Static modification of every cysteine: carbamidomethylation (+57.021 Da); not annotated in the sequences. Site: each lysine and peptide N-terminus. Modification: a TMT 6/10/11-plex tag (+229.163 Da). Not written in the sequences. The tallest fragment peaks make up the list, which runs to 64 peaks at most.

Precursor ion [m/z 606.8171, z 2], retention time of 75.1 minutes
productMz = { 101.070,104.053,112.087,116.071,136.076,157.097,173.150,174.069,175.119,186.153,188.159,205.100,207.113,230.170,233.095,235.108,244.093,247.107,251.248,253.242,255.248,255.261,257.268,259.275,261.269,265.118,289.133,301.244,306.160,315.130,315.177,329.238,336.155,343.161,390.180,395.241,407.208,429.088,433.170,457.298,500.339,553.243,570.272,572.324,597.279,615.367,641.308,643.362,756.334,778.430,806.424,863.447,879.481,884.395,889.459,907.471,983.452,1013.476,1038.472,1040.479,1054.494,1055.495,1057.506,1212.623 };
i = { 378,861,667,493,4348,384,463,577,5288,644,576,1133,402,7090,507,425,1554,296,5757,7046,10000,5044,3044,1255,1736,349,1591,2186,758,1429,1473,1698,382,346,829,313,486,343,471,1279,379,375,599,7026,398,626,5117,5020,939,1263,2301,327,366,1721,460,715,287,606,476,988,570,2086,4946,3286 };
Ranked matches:
1. VQDAYTMR (very high)
Modified residues: only the fixed ones
Mass error: +2.1 ppm
Explained intensity: 51%
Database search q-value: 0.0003
Species: Cyprinodon variegatus
Measured neutral mass: 1211.620 Da
Order taken from the database: none
Fragment annotation:
  175.119 y1
  306.160 y2
  407.208 y3
  570.272 y4
  641.308 y5
  756.334 y6
  884.395 y7
  329.238 b1
  457.298 b2
  572.324 b3
  643.362 b4
  806.424 b5
  907.471 b6
  289.133 y2-NH3
  390.180 y3-NH3
  553.243 y4-NH3
  889.459 b6-H2O
  301.244 a1
  615.367 a4
  778.430 a5
  879.481 a6
  1212.623 precursor
  315.130 internal-QDA
  336.155 internal-AYT
  101.070 imm. Q
  104.053 imm. M
  112.087 imm. R-NH3
  136.076 imm. Y
  230.170 cleaved tag

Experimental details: Sample organism: Cyprinodon variegatus. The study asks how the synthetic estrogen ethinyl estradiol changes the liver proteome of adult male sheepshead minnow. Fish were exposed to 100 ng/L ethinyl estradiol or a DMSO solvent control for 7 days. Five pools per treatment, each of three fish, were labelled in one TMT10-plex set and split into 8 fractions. Experimental condition: run type: fraction series; material: liver; sex: male; TMT mix: 5 ethinyl estradiol 100 ng/L pools and 5 solvent control (DMSO) pools; time: 7 days exposure. Proteolytic enzyme: trypsin. Instrument: LTQ Orbitrap Elite.